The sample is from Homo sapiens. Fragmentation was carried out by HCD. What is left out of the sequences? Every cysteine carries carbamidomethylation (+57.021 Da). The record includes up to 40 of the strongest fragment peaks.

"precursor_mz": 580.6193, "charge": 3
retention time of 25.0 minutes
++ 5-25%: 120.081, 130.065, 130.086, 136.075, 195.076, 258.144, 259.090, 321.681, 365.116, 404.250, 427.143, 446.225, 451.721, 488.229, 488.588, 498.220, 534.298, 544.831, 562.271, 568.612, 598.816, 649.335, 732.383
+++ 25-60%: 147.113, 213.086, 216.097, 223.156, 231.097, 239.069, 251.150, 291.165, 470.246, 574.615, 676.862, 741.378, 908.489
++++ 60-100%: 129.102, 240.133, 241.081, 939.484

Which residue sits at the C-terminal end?
Lysine (K).

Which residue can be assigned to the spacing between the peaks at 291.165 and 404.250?
A gap of 113.085 fits leucine or isoleucine (L/I), residue mass 113.084.

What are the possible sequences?
EEEGVEKPAETHLSGK, 0.99

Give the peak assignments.
y1 at 147.113, y3 at 291.165, y4 at 404.250, y6++ at 321.681, y9 at 939.484, y9++ at 470.246, y10++ at 534.298, y11++ at 598.816, y13++ at 676.862, y14++ at 741.378, b2 at 259.090, y1-H2O at 129.102, y1-NH3 at 130.086, y14-H2O++ at 732.383, b2-H2O at 241.081, b4-H2O at 427.143, a2 at 231.097, p-H2O+++ at 574.615, internal HL-CO at 223.156, internal EK-H2O at 240.133, internal HL at 251.150, internal EK at 258.144

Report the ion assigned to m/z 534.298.
That peak, m/z 534.298, is y10++: the last 10 residues (KPAETHLSGK), charge 2+.

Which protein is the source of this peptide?
DDRGK domain-containing protein 1 (DDRGK1, Q96HY6), residues 101 to 116.